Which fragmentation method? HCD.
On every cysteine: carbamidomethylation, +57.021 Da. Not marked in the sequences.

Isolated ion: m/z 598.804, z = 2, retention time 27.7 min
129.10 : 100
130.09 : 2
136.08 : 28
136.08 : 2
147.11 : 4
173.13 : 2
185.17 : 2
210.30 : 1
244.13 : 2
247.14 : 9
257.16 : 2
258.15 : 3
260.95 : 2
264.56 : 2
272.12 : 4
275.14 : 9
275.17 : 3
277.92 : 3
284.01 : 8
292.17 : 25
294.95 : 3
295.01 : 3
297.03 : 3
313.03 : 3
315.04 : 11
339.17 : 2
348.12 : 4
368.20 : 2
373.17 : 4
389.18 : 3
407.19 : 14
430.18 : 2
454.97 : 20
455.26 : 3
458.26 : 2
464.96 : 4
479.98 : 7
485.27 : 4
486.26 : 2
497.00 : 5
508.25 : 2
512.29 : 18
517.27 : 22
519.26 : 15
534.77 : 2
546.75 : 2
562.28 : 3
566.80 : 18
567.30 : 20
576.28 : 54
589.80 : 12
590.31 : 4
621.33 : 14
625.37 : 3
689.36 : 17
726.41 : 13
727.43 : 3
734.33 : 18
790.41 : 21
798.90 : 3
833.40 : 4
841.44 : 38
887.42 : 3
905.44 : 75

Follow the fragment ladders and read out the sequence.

At charge 2+, a precursor m/z of 598.804 gives a neutral mass of 1195.593 Da.

y-ion series, C-terminus onward, starting at 19.018 (water plus a proton):
y1 147.11: +128.09 = K
y2 275.17: +128.06 = Q
y4 519.26: +244.09 = maybe M(+15.99) + P; order not shown
y5 576.28: +57.02 = G
y6 689.36: +113.08 = L/I
y7 790.41: +101.05 = T
y8 905.44: +115.03 = D
Last y ion to whole peptide (MH+): 291.16 = maybe K + Y; order not shown

Take a proton (1.007) as the start and read the b series from the N-terminus:
b2 292.17: +291.16 = maybe K + Y; order not shown
b3 407.19: +115.02 = D
b4 508.25: +101.06 = T
b5 621.33: +113.08 = L/I

What the steps support is [gap 291.16]DTLG[gap 244.09]QK; they leave the rest open. Read L as L or I.

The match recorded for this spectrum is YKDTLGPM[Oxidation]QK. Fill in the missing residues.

Gap 291.16 -> YK (291.158)
Gap 244.09 -> PM[Oxidation] (244.088)
Peptide mass: 1195.591 Da (calculated).

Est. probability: 0.99
Annotation: y1 +K 147.11, y2 +Q 275.17, y4 +PM[Oxidation] 519.26, y5 +G 576.28, y6 +L 689.36, y7 +T 790.41, y8 +D 905.44, y9^2 +K 517.27, b2 +YK 292.17, b3 +D 407.19, b4 +T 508.25, b5 +L 621.33, y1-H2O 129.10, y1-NH3 130.09, y2-H2O 257.16, y2-NH3 258.15, y4-CH4SO 455.26, y5-CH4SO 512.29, y7-CH4SO 726.41, y8-CH4SO 841.44, y8-H2O 887.42, y9-CH4SO^2 485.27, b2-NH3 275.14, b3-H2O 389.18, precursor-CH4SO^2 566.80, precursor-H2O^2 589.80, int. KD 244.13, int. GPM[Oxidation]Q 430.18, int. KDTL 458.26, imm Y 136.08, precursor-CH4SO^2 iso1 567.30